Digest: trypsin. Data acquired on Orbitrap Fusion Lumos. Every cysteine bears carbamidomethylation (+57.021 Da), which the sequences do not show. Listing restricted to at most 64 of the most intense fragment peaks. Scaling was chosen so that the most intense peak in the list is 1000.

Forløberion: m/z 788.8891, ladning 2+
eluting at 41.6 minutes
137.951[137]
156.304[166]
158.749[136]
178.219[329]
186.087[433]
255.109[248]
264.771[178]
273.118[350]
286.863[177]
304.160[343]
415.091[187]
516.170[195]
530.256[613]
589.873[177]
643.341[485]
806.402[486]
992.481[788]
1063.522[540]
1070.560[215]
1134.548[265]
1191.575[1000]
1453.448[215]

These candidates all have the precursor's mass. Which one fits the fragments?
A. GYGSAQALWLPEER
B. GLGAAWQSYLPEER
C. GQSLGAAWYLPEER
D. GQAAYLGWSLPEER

GQSLGAAWYLPEER (C). Matching the b and y ions to the spectrum gives 3 for A, 4 for B, 10 for C and 4 for D.

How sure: near certain
Annotation: 304.160: y2 | 530.256: y4 | 643.341: y5 | 806.402: y6 | 992.481: y7 | 1063.522: y8 | 1134.548: y9 | 1191.575: y10 | 186.087: b2 | 273.118: b3 | 255.109: b3-H2O